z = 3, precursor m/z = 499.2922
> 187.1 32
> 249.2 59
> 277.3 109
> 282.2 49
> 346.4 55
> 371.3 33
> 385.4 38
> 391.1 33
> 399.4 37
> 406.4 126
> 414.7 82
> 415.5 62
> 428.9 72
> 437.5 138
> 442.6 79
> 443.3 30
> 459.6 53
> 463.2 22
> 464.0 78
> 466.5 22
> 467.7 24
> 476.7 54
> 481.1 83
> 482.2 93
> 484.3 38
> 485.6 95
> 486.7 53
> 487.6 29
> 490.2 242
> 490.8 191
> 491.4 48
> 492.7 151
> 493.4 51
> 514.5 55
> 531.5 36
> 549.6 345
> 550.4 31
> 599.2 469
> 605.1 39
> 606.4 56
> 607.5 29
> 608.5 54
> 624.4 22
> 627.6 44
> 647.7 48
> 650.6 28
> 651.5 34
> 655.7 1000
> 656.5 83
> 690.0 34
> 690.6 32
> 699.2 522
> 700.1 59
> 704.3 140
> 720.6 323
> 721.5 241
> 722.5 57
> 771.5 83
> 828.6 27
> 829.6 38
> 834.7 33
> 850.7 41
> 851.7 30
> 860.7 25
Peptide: VSLVQIPGREELR (near certain)
Mods: none | Calculated monoisotopic mass: 1494.8518 Da | Bond coverage: 6 of 12 | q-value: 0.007 | Observed mass: 1494.855 Da | Order not fixed by the main ion series: P7-R13
Assignments:
| m/z | ion |
|---|---|
| 187.1 | b2 |
| 282.2 | b3-H2O |
| 428.9 | y7^2+ |
| 437.5 | y11^3+ |
| 485.6 | y8^2+ |
| 549.6 | y9^2+ |
| 599.2 | y10^2+ |
| 655.7 | y11^2+ |
| 699.2 | y12^2+ |

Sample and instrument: The sample is from Selaginella moellendorffii. Conditions of this sample: run type: fraction series; material: green tissue; extract: native protein extract, size exclusion chromatography; fraction: SEC fraction 06. The proteins had been digested by trypsin. MS instrument: Orbitrap Fusion Lumos. Fragment m/z values are accurate only to about 0.5.